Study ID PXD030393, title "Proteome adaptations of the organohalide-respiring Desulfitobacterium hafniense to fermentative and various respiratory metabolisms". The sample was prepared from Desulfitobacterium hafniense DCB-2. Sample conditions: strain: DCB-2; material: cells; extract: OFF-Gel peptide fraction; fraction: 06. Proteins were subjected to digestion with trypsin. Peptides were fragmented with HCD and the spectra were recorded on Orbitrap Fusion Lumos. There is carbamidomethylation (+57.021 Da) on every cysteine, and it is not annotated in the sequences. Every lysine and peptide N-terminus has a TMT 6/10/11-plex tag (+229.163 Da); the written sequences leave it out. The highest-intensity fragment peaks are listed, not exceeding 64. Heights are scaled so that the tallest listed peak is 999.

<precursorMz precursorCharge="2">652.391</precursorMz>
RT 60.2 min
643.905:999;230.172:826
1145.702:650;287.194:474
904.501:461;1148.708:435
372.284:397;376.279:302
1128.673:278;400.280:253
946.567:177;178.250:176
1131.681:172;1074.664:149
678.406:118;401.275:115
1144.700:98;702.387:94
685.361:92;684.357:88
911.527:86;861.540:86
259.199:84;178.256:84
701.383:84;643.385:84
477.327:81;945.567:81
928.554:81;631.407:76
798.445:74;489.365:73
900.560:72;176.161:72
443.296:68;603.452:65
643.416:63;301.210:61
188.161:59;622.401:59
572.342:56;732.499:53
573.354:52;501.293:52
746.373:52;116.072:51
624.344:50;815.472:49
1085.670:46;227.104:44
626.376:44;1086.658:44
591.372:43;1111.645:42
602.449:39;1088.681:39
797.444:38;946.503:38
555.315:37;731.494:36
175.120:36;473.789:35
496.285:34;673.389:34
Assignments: 376.279 (y1), 477.327 (y2), 591.372 (y3), 678.406 (y4), 904.501 (y6), 287.194 (b1), 400.280 (b2), 626.376 (b4), 259.199 (a1), 372.284 (a2), 643.385 (parent-H2O++), 230.172 (tag ion)
Candidates, best first:
1. GIPESNTK, 0.99
Share of listed intensity explained: 36%
Observed mass: 1302.767 Da
Order not shown by the fragments: P3-E4